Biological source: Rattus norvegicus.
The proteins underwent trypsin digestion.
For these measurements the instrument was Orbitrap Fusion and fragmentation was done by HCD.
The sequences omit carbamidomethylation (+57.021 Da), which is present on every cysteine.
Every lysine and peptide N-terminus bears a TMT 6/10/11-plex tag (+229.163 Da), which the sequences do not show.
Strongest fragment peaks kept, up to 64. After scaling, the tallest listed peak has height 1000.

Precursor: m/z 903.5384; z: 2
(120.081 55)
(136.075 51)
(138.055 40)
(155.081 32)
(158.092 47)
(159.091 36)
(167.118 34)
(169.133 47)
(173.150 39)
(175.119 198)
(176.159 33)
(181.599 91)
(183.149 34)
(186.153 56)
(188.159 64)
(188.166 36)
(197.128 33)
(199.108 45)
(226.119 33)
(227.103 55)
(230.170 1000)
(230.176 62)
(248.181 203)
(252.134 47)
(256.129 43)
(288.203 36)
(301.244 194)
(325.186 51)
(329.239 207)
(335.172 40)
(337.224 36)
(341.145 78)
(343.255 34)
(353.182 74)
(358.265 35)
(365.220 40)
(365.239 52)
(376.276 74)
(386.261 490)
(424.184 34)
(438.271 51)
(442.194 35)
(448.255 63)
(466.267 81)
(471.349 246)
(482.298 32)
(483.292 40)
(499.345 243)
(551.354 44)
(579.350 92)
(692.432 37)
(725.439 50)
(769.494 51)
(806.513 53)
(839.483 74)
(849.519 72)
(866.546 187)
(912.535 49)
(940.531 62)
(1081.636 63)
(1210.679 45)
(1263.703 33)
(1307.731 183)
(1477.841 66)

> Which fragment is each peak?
{"y1 +R": 175.119, "y2 +L": 288.203, "y7": 769.494, "y8 +P": 866.546, "y10 +NT": 1081.636, "y11 +E": 1210.679, "y12 +P": 1307.731, "y14 +GL": 1477.841, "b1 +V": 329.239, "b2 +G": 386.261, "b3 +L": 499.345, "b5 +PE": 725.439, "b6 +N": 839.483, "b7 +T": 940.531, "y1-NH3": 158.092, "y8-NH3": 849.519, "a1": 301.244, "a2": 358.265, "a3": 471.349, "a7": 912.535, "internal-PG": 155.081, "internal-TP": 199.108, "internal-PE": 227.103, "internal-PPG": 252.134, "internal-PGT": 256.129, "internal-PEN": 341.145, "internal-TPPG": 353.182, "internal-PENT": 442.194, "internal-PPGTL": 466.267, "internal-PGTLL": 482.298, "internal-PPGTLL": 579.350, "intact tag": 230.170}

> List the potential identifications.
  VGLPENTPPGTLLLR	secure

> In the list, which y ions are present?
y1, y2, y7, y8, y10, y11, y12 and y14.